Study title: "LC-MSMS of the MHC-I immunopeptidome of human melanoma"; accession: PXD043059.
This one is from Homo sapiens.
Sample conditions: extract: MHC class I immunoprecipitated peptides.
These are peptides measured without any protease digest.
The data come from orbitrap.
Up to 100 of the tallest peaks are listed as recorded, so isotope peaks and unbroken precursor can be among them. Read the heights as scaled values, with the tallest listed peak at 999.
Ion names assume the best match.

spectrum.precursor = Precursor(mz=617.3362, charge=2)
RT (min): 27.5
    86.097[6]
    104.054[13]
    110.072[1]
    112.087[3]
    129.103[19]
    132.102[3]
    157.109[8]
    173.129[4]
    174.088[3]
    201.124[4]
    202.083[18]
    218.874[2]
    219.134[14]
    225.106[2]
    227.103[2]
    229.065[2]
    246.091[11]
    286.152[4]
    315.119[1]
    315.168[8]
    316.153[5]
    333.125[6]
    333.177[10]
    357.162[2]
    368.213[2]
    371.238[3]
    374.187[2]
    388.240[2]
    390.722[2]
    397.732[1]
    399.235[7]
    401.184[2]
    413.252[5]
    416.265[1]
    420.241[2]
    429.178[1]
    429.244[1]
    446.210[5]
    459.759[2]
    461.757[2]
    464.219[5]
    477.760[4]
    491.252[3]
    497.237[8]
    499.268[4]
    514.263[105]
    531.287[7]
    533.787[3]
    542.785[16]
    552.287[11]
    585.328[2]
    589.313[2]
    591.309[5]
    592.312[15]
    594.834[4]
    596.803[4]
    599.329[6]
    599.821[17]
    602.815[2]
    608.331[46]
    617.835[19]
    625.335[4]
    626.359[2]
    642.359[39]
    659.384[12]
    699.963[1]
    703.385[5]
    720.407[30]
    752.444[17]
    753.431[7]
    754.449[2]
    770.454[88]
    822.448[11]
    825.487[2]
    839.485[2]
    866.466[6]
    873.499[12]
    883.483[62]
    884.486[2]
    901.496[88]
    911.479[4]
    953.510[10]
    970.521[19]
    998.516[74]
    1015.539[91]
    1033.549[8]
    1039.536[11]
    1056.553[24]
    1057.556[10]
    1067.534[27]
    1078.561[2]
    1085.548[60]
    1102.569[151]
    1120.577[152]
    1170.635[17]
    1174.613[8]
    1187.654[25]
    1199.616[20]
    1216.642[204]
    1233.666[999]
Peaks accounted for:
imm L/I 86.097
imm M 104.054
imm R-NH3 112.087
y(1) 132.102
y(2)-H2O 201.124
y(2) 219.134
b(2) 286.152
y(3)-H2O 315.168
y(3)-NH3 316.153
MNS internal 333.125
y(3) 333.177
a(3) 371.238
KMN internal 374.187
KKM internal 388.240
b(3) 399.235
y(4)-H2O 446.210
y(4) 464.219
b(4)-NH3 497.237
b(8)-H2O(2+) 499.268
b(4) 514.263
b(9)-H2O(2+) 542.785
y(5) 592.312
precursor-H2O(2+) 608.331
b(5)-NH3 625.335
b(5) 642.359
y(6)-NH3 703.385
y(6) 720.407
b(6)-H2O 752.444
b(6)-NH3 753.431
b(6) 770.454
a(7) 873.499
b(7)-H2O 883.483
b(7)-H2O iso1 884.486
b(7) 901.496
b(8)-NH3 998.516
b(8) 1015.539
b(9)-NH3 1085.548
b(9) 1102.569
precursor 1233.666
Possible sequences: {"REIDKKMNSI": "99%"}
Precursor error: +2.5 ppm; Explained intensity: 73%; Backbone bonds with an ion: 8 of 9; Protein: Phosphatidylinositol 3-kinase regulatory subunit gamma (PIK3R3, Q92569); Protein's organism: Homo sapiens